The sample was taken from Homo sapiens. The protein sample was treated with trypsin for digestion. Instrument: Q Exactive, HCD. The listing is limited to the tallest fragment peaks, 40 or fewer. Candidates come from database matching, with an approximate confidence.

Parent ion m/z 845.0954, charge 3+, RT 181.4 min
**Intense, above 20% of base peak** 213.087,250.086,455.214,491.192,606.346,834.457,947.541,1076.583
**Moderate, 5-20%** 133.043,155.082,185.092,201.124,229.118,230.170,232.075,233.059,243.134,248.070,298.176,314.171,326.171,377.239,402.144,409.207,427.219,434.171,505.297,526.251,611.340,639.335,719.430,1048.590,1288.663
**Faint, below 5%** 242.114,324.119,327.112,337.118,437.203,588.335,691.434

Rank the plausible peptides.
1) [+229.1629]-FQTIDIEPDIEALLSQGPSC[+57.0215]A (0.99)

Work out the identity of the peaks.
133.043  Imm-C(cam)
155.082  internal-GP
185.092  internal-PS
201.124  internal-LS
213.087  internal-PD
229.118  internal-ID
230.170  intact tag
232.075  y2-H2O
242.114  internal-GPS
243.134  internal-IE
248.070  internal-SC[+57.0215]
250.086  y2
314.171  internal-IEA
326.171  internal-PDI
337.118  y3
377.239  b1
402.144  internal-GPSC[+57.0215]
434.171  y4
455.214  internal-DIEP
491.192  y5
505.297  b2
526.251  internal-PDIEA
588.335  b3-H2O
606.346  b3
639.335  internal-PDIEAL
691.434  a4
719.430  b4
834.457  b5
947.541  b6
1048.590  a7
1076.583  b7
1288.663  b9

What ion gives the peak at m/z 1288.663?
m/z 1288.663: b9, the first 9 residues (FQTIDIEPD), charge 1+.

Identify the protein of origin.
Glutathione peroxidase 1 (GPX1, P07203), residues 183 to 203.

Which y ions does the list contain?
y2, y3, y4 and y5.

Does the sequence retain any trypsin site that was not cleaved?
Missed sites: 0.